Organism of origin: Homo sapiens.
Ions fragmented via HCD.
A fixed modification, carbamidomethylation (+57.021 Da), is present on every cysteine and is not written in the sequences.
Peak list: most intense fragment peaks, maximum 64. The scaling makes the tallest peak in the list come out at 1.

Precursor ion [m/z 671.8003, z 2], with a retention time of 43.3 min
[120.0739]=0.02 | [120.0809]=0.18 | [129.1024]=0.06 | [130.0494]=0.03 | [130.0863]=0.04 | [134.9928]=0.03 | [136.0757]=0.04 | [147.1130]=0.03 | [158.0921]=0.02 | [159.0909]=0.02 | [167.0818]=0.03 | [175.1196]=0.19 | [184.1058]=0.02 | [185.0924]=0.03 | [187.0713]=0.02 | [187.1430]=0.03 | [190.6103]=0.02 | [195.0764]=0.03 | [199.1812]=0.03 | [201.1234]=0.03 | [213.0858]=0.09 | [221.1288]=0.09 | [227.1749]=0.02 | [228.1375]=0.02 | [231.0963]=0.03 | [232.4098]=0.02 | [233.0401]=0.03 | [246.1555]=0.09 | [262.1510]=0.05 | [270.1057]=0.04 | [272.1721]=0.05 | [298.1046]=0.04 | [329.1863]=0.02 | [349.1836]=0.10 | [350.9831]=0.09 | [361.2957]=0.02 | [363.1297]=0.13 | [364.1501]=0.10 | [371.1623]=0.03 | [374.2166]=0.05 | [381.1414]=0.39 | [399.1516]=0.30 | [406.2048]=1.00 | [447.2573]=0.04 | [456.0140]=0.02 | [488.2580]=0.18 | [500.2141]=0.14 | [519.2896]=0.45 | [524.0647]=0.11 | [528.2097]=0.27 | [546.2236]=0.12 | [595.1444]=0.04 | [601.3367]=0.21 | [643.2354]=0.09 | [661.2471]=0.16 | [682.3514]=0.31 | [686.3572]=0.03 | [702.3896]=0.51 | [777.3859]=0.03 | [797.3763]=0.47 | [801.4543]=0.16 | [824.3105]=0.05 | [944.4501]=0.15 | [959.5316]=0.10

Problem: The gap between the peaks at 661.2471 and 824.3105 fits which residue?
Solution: The spacing of 163.0634 matches tyrosine (Y), whose residue mass is 163.0633.

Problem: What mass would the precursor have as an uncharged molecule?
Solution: Multiplying (m/z − 1.00728) by 2 gives a neutral mass of 1341.586 Da.

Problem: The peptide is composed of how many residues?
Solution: 12 residues long.

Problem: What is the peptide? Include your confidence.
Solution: (pyro)-QGETFDYIGSSR
Probability: 0.99

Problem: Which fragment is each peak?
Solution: 120.08 [imm(F)], 136.08 [imm(Y)], 158.09 [y1-NH3], 175.12 [y1], 187.07 [int(GE)], 213.09 [int(ET-H2O)], 231.10 [int(ET)], 262.15 [y2], 270.11 [a3], 298.10 [b3], 349.18 [y3], 364.15 [int(TFD)], 381.14 [b4-H2O], 399.15 [b4], 406.20 [y4], 519.29 [y5], 528.21 [b5-H2O], 546.22 [b5], 643.24 [b6-H2O], 661.25 [b6], 682.35 [y6], 797.38 [y7], 824.31 [b7], 944.45 [y8]

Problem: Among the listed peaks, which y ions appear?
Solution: y1, y2, y3, y4, y5, y6, y7 and y8.